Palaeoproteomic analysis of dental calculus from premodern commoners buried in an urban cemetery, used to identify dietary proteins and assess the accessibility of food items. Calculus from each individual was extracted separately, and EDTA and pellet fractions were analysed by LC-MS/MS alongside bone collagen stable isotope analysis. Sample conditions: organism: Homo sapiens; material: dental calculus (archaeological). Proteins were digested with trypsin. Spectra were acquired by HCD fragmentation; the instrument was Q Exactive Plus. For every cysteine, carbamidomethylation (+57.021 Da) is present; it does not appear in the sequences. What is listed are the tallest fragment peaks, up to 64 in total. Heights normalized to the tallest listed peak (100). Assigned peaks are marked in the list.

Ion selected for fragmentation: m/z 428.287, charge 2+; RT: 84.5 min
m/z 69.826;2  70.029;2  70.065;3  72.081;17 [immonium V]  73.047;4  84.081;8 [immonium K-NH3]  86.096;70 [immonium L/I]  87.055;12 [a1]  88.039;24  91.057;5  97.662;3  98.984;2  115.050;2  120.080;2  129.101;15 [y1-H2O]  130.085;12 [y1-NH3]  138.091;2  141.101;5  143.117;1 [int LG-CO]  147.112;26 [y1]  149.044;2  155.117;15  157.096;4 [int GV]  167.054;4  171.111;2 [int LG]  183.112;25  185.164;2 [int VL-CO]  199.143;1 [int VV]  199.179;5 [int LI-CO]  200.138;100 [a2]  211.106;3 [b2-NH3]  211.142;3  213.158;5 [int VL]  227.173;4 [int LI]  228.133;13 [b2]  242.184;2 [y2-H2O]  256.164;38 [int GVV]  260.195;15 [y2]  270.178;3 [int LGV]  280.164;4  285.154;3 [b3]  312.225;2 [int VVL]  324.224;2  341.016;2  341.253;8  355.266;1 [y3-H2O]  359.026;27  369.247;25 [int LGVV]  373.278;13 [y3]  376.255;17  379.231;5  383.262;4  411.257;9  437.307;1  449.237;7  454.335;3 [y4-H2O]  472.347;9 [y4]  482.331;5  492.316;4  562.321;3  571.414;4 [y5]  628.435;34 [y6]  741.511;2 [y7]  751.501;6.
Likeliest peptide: NLGVVLIK
Conf.: 0.99
Modified residues: none; Cleavages seen: 7 of 7; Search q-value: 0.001; Precursor neutral mass: 854.559 Da; Stretches of unproven order: none